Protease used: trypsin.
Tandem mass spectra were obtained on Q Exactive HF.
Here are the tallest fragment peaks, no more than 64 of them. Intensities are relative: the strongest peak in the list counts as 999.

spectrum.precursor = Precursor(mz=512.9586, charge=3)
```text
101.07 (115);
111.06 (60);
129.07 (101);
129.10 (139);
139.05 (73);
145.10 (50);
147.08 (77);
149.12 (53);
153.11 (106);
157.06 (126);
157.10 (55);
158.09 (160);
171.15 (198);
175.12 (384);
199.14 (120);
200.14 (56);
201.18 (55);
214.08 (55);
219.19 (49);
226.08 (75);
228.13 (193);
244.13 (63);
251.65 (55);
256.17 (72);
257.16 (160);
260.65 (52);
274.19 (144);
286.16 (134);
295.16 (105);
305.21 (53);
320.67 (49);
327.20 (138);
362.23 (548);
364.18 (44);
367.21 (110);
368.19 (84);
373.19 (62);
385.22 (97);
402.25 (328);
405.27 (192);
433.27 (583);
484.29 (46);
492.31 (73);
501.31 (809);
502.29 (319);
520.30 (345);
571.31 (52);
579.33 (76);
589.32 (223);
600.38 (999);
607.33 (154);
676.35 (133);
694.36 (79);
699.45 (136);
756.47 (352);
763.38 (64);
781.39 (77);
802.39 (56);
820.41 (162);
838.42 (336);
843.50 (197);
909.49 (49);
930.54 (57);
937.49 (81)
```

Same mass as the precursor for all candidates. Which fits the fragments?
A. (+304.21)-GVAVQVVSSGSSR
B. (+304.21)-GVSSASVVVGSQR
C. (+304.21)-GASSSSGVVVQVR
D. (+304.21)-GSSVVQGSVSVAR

Candidate C, (+304.21)-GASSSSGVVVQVR. Count the b and y ions that match: 2 for A, 2 for B, 17 for C and 2 for D.

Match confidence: firm, 99%
Peak identities:
- 600.38: y(5)
- 501.31: y(4)
- 433.27: b(2)
- 362.23: b(1)
- 175.12: y(1)
- 756.47: y(7)
- 520.30: b(3)
- 838.42: b(7)
- 402.25: y(3)
- 502.29: b(3)-H2O
- 589.32: b(4)-H2O
- 171.15: int VV-CO
- 843.50: y(8)
- 228.13: int VQ
- 405.27: a(2)
- 820.41: b(7)-H2O
- 257.16: y(2)-NH3
- 158.09: y(1)-NH3
- 607.33: b(4)
- 274.19: y(2)
- 129.10: int GV-CO
- 327.20: int VVQ
- 699.45: y(6)
- 676.35: b(5)-H2O
- 199.14: int VV
- 101.07: Imm-Q
- 385.22: y(3)-NH3
- 937.49: b(8)
- 694.36: b(5)
- 781.39: b(6)
- 492.31: a(3)
- 256.17: int GVV
- 763.38: b(6)-H2O
- 244.13: int SGV
- 930.54: y(9)
- 200.14: int VQ-CO
- 157.10: int GV
- 909.49: a(8)
- 484.29: y(4)-NH3